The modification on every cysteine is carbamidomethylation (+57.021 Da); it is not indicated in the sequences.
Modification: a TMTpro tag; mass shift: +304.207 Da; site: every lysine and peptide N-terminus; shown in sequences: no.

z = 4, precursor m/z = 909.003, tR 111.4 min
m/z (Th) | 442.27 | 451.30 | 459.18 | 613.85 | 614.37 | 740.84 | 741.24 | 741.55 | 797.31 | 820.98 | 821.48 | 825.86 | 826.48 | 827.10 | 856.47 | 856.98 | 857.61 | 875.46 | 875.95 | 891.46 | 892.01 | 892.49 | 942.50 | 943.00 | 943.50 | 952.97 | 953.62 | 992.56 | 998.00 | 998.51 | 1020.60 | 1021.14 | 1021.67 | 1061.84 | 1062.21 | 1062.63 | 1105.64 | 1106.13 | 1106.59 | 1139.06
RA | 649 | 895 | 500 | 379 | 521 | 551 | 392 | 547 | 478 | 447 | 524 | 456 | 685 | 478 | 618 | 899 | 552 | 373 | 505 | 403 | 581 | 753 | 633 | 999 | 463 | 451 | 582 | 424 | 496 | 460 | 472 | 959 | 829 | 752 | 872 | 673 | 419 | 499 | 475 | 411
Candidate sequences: {"DVPDETWYLGLGVTAADSVLDDLKK": 0.90}
Mods: only the fixed ones
Molecular formula: C146[13C]21H265N31[15N]6O51
Theoretical neutral mass: 3631.9807 Da
Explained intensity: 18%
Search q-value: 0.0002
Organism: Streptomyces formicae
Neutral mass: 3631.983 Da
Order not shown by the fragments: D1-L9, G10-L11, T14-K24
Assigned peaks: 451.30: y1 | 825.86: b12²⁺ | 875.95: b13²⁺ | 943.00: y12²⁺ | 992.56: y13²⁺ | 1020.60: y14²⁺ | 1106.13: y16²⁺

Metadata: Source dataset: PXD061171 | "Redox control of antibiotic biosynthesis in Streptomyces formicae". The sample under study is from Streptomyces formicae. Biomass from SFM agar (5 days, cellophane) lysed in SDS, chloroform/methanol precipitation, trypsin digestion in SDC, TMT16plex labelling, pooled, high-pH reversed-phase fractionation, LC-MS/MS on Orbitrap Eclipse. Sample details: material: whole-cell biomass; medium: SFM agar; time: 5 days growth. Peptides were produced with trypsin as the protease. Instrument: Orbitrap Eclipse; fragmentation: CID. Fragment tolerance: 0.5 m/z.